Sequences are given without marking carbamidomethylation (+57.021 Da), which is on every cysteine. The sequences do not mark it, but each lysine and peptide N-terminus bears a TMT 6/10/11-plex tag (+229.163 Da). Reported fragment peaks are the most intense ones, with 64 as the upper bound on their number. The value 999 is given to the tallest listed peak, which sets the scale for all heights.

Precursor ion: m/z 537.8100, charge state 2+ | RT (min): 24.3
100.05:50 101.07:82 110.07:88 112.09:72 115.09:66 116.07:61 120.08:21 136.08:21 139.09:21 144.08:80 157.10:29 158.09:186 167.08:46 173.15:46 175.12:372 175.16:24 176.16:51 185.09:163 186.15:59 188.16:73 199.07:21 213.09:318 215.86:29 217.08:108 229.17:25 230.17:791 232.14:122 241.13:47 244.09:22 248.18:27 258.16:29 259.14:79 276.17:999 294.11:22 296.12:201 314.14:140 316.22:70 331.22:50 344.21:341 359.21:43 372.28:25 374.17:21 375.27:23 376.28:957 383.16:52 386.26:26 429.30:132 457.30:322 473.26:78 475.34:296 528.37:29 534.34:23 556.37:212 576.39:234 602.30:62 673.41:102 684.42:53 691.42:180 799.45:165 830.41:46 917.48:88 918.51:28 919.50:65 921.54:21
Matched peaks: 101.07: Q immonium, 112.09: R-NH3 immonium, 158.09: y1-NH3, 175.12: y1, 230.17: intact tag, 258.16: y2-H2O, 259.14: y2-NH3, 276.17: y2, 316.22: a1, 344.21: b1, 374.17: y3-NH3, 429.30: a2, 457.30: b2, 528.37: a3, 556.37: b3, 684.42: b4, 799.45: b5
ID: NLVQDTR, 99%
Modified residues: only the fixed ones
Theoretical neutral mass: 1073.6032 Da
Precursor mass error: +2.1 ppm
Matched intensity: 47%
From protein: Adipocyte enhancer-binding protein 1 (Aebp1, Q640N1)
Organism: Mus musculus
Observed mass: 1073.605 Da
Residues the ladder does not order: none

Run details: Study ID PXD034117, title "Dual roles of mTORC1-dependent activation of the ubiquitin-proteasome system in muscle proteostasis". The material is from Mus musculus. Sample conditions: material: skeletal muscle. Cleaved with trypsin. Which instrument? Q Exactive HF.